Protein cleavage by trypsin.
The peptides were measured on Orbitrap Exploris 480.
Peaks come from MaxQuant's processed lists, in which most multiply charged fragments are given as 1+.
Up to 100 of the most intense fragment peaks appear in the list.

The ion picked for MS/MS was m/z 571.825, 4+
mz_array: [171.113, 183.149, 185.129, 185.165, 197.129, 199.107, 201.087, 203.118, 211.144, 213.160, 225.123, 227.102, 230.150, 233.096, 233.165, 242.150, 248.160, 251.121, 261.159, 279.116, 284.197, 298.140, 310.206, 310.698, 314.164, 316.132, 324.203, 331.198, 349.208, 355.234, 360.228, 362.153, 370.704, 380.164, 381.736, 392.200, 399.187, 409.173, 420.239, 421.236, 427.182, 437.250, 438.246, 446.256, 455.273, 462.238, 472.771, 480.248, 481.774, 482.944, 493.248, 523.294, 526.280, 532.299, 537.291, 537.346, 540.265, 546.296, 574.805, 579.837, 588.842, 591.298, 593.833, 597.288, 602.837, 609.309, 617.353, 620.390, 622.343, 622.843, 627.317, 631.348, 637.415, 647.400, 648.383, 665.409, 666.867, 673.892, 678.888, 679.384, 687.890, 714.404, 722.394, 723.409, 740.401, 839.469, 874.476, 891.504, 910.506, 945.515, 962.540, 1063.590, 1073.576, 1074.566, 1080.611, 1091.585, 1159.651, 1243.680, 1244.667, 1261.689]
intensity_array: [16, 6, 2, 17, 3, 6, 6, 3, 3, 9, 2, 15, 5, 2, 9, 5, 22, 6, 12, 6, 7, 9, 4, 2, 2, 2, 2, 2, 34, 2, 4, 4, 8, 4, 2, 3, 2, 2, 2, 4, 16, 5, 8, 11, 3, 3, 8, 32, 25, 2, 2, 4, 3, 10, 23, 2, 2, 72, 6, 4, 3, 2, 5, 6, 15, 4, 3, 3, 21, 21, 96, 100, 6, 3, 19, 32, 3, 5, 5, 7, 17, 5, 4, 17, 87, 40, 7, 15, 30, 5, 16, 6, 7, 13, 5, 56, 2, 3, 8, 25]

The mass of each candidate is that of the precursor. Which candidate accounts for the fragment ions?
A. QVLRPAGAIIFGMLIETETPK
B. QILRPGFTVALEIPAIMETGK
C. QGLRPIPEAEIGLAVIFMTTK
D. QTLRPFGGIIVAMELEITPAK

Option C, QGLRPIPEAEIGLAVIFMTTK. Matched b and y ions stand at 1 for A, 3 for B, 25 for C and 1 for D.

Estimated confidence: near certain, 99%
Marked peaks: 171.113 internal-GL | 183.149 internal-PI-CO | 185.129 internal-LA | 185.165 internal-VI-CO | 199.107 internal-PE-CO | 201.087 internal-EA | 211.144 internal-PI | 213.160 internal-VI | 227.102 internal-PE | 230.150 y2-H2O | 233.096 internal-MT | 233.165 internal-IF-CO | 242.150 internal-GLA | 248.160 y2 | 251.121 internal-FM-CO | 261.159 internal-IF | 279.116 internal-FM | 284.197 internal-IGL | 298.140 internal-PEA | 314.164 y5 2+ | 324.203 b6-H2O 2+ | 331.198 y3-H2O | 349.208 y3 | 355.234 internal-IGLA | 360.228 internal-VIF | 362.153 internal-FMT-H2O | 370.704 y6 2+ | 380.164 internal-FMT | 381.736 b7 2+ | 392.200 internal-IFM | 420.239 y7 2+ | 427.182 internal-PEAE | 437.250 b8-H2O 2+ | 438.246 b4-NH3 | 446.256 b8 2+ | 455.273 b4 | 462.238 y4-H2O | 472.771 b9-H2O 2+ | 480.248 y4 | 481.774 b9 2+ | 493.248 internal-IFMT | 532.299 y10-NH3 2+ | 537.291 b10-H2O 2+ | 540.265 internal-PEAEI | 546.296 b10 2+ | 588.842 y11-NH3 2+ | 593.833 b11-H2O 2+ | 597.288 internal-PEAEIG | 602.837 b11 2+ | 609.309 y5-H2O | 622.343 b12-H2O 2+ | 622.843 b12-H2O 2+ isotope | 627.317 y5 | 631.348 b12 2+ | 637.415 a6 | 647.400 b6-H2O | 648.383 b6-NH3 | 665.409 b6 | 678.888 b13-H2O 2+ | 679.384 b13-H2O 2+ isotope | 687.890 b13 2+ | 714.404 b14-H2O 2+ | 722.394 y6-H2O | 723.409 b14 2+ | 740.401 y6 | 839.469 y7 | 874.476 b8-NH3 | 891.504 b8 | 910.506 y8 | 945.515 b9-NH3 | 962.540 b9 | 1063.590 y10-NH3 | 1073.576 b10-H2O | 1074.566 b10-NH3 | 1080.611 y10 | 1091.585 b10 | 1243.680 b12-H2O | 1244.667 b12-NH3 | 1261.689 b12